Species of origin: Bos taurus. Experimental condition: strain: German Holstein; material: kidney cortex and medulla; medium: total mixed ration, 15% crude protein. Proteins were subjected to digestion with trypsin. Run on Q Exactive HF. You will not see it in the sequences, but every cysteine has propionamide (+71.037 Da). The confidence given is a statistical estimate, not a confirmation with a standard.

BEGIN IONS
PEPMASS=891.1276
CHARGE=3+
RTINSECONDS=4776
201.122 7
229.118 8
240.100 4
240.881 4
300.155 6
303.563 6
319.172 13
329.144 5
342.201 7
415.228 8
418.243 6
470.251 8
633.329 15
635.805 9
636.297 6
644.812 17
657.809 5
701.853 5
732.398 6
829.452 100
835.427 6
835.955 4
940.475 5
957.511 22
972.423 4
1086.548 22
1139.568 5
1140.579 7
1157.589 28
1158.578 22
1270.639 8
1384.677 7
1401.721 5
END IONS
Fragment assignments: 201.122 int EV-CO; 229.118 int EV; 300.155 int AID; 319.172 y3; 329.144 int AEQ; 342.201 int IDL; 415.228 y8 2+; 418.243 y4; 470.251 y9-H2O 2+; 633.329 y6; 635.805 b11-H2O 2+; 636.297 b11-NH3 2+; 644.812 b11 2+; 732.398 y7; 829.452 y8; 940.475 y9-NH3; 957.511 y9; 1086.548 y10; 1139.568 y11-H2O; 1157.589 y11; 1384.677 b12-NH3
Best candidate: QKEVNENFAIDLIAEQPVSQVGSR - 0.90
Theoretical neutral mass: 2670.3613 Da; Mass error: -0.1 ppm; Matched intensity: 79%; Taxon: Bos taurus; Residues whose order the peaks leave open: Q1-D11, S19-Q20, G22-R24